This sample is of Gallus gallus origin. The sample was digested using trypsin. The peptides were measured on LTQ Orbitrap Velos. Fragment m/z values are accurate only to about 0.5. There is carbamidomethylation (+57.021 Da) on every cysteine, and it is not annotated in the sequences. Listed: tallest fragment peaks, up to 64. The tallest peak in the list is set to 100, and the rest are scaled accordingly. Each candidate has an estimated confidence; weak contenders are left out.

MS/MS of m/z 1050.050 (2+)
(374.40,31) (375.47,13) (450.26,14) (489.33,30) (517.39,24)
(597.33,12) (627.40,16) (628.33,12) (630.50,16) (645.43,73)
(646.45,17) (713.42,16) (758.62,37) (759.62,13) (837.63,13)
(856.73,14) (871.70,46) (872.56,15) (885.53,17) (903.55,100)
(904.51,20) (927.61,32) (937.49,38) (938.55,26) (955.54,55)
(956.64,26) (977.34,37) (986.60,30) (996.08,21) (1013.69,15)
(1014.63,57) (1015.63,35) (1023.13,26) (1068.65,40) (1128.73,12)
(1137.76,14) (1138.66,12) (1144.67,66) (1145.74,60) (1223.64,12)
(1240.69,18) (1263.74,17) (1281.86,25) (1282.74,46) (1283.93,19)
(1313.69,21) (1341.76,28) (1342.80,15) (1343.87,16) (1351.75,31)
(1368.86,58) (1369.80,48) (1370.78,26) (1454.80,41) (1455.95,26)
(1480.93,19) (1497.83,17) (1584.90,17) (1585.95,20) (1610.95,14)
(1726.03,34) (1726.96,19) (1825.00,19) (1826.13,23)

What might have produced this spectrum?
VSLNTSESHICLIRDVQK, probability 0.99

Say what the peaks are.
374.40 (y3 +VQK), 489.33 (y4 +D), 645.43 (y5 +R), 758.62 (y6 +I), 871.70 (y7 +L), 1144.67 (y9 +IC), 1281.86 (y10 +H), 1368.86 (y11 +S), 1497.83 (y12 +E), 1584.90 (y13 +S), 955.54 (b9), 1068.65 (b10 +I), 1341.76 (b12 +CL), 1454.80 (b13 +I), 1610.95 (b14 +R), 1726.03 (b15 +D), 1825.00 (b16 +V), 977.34 (b17^2 +Q), 627.40 (y5-H2O), 1013.69 (y8-H2O), 1014.63 (y8-NH3), 1263.74 (y10-H2O), 1480.93 (y12-NH3), 713.42 (b7-H2O), 937.49 (b9-H2O), 646.45 (y5 isotope), 759.62 (y6 isotope), 872.56 (y7 isotope), 956.64 (b9 isotope), 1015.63 (y8-NH3 isotope), 1145.74 (y9 isotope), 1342.80 (b12 isotope), 1369.80 (y11 isotope), 1455.95 (b13 isotope), 1585.95 (y13 isotope), 1726.96 (b15 isotope), 1826.13 (b16 isotope)